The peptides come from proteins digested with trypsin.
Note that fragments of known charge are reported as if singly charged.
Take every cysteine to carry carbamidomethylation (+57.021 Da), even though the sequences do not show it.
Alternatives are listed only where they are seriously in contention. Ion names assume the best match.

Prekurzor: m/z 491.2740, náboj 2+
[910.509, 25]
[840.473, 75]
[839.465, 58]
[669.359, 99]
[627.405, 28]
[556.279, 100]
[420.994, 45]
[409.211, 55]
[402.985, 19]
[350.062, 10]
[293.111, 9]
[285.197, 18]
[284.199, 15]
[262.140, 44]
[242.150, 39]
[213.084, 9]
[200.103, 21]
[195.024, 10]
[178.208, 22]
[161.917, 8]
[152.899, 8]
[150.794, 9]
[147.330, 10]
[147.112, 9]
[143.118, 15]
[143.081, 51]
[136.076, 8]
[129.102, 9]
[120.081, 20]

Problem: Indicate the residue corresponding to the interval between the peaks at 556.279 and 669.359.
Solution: The gap comes to 113.080. The residue that fits is leucine or isoleucine (L/I), residue mass 113.084.

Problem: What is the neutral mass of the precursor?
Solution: 980.533 Da, found by subtracting 1.00728 from the m/z and multiplying the difference by 2.

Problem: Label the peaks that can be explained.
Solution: 147.112 [y1 +K] | 262.140 [y2 +D] | 409.211 [y3 +F] | 556.279 [y4 +F] | 669.359 [y5 +L] | 839.465 [y7 +GL] | 910.509 [y8 +A] | 143.081 [b2 +AA] | 200.103 [b3 +G] | 129.102 [y1-H2O] | 242.150 [AGL internal] | 284.199 [GLL internal] | 120.081 [F immonium]

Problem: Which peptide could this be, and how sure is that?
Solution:
1) AAGLLFFDK (near certain)

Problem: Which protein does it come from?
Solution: Endonuclease (SFRICE_000431, A0A2H1W879, Spodoptera frugiperda), residues 288 to 296 (not unique: other genes encoding it, 2).

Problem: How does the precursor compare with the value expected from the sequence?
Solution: The m/z calculates to 491.2738, so the error is +0.3 ppm.

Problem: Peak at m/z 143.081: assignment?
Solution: The ion at m/z 143.081 is b2, corresponding to the first 2 residues (AA), charge 1+.

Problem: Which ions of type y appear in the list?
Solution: y1, y2, y3, y4, y5, y7 and y8.